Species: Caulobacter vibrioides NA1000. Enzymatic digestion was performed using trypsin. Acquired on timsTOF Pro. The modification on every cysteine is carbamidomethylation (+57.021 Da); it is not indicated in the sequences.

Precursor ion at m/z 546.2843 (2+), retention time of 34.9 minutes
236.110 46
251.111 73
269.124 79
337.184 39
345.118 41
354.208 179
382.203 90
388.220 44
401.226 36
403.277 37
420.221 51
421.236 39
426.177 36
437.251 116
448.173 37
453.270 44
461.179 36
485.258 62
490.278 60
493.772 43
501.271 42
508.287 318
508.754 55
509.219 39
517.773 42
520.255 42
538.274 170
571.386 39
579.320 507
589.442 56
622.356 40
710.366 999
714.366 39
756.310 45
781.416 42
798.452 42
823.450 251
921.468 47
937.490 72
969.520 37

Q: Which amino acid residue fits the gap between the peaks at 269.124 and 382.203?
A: They sit 113.079 apart, and that matches leucine or isoleucine (L/I) (residue mass 113.084).

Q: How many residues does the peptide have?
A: It contains 10 residues.

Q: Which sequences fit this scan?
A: GPNIMAGYLR
Est. probability: 0.99
Runners-up: none

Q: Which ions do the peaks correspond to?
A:
251.11 b3-H2O
269.12 b3
382.20 b4
490.28 y4-H2O
508.29 y4
517.77 y9 2+
579.32 y5
710.37 y6
823.45 y7
937.49 y8

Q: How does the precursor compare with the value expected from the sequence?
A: theoretical_mz=546.2870; error=-4.9 ppm.

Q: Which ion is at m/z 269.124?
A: m/z 269.124 is labelled b3, which refers to the first 3 residues (GPN), charge 1+.